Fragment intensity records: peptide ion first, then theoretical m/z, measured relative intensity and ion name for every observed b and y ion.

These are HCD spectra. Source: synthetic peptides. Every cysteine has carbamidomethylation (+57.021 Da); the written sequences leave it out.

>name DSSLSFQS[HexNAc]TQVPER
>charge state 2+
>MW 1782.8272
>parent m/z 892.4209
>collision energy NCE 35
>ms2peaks
	175.119 0.250 y1+
	203.066 0.040 b2+
	290.098 0.100 b3+
	304.162 0.010 y2+
	401.214 1.000 y3+
	403.182 0.040 b4+
	490.214 0.070 b5+
	500.283 0.190 y4+
	628.341 0.100 y5+
	637.283 0.030 b6+
	729.389 0.180 y6+
	765.341 0.050 b7+
	1019.500 0.080 y7+
	1147.559 0.080 y8+
	1294.627 0.070 y9+
	1381.659 0.100 y10+
	1581.776 0.920 y12+

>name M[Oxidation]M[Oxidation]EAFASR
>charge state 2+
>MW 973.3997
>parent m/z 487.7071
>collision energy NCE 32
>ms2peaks
	175.119 0.130 y1+
	240.632 0.010 y4++
	262.151 0.140 y2+
	295.078 0.290 b2+
	333.188 0.370 y3+
	414.189 0.140 y7++
	424.121 0.100 b3+
	480.257 0.590 y4+
	495.158 0.070 b4+
	551.294 1.000 y5+
	680.336 1.000 y6+
	827.372 0.110 y7+

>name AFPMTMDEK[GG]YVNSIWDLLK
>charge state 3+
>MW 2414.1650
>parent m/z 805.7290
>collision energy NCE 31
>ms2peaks
	147.113 0.170 y1+
	219.113 0.300 b2+
	260.197 0.130 y2+
	316.166 0.050 b3+
	373.281 0.160 y3+
	488.308 0.160 y4+
	544.311 0.020 y9++
	583.254 0.050 b9++
	674.387 0.550 y5+
	746.912 0.090 y11++
	787.471 0.230 y6+
	811.433 0.040 y12++
	868.946 0.060 y13++
	874.503 0.460 y7+
	934.467 0.100 y14++
	984.990 0.320 y15++
	988.546 1.000 y8+
	1050.511 0.110 y16++
	1087.615 0.410 y9+
	1099.037 0.720 y17++
	1250.678 0.270 y10+
	1492.816 0.050 y11+
	1621.858 0.030 y12+

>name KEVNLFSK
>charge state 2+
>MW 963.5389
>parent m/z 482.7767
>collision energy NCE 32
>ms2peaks
	147.113 0.420 y1+
	234.145 0.768 y2+
	258.145 0.087 b2+
	357.213 0.087 b3+
	381.213 0.435 y3+
	471.256 0.072 b4+
	494.297 0.174 y4+
	584.340 0.246 b5+
	608.340 0.304 y5+
	707.409 0.783 y6+
	731.409 0.130 b6+
	818.441 0.217 b7+
	836.451 1.000 y7+

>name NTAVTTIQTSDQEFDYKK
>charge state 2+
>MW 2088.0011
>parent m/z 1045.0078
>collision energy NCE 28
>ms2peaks
	147.113 0.062 y1+
	216.098 1.000 b2+
	275.208 0.161 y2+
	287.135 0.876 b3+
	386.203 0.679 b4+
	438.271 0.284 y3+
	487.251 0.222 b5+
	553.298 0.271 y4+
	588.299 0.148 b6+
	700.366 0.235 y5+
	701.383 0.173 b7+
	801.886 0.185 y13++
	829.409 0.198 y6+
	852.410 0.383 y14++
	901.944 0.358 y15++
	930.489 0.049 b9+
	937.463 0.395 y16++
	957.468 0.432 y7+
	987.986 0.062 y17++
	1072.495 0.173 y8+
	1132.548 0.049 b11+
	1159.527 0.444 y9+
	1260.574 0.716 y10+
	1388.633 0.802 y11+
	1389.649 0.370 b13+
	1501.717 0.370 y12+
	1536.718 0.037 b14+
	1602.765 0.284 y13+
	1703.812 0.370 y14+
	1802.881 0.099 y15+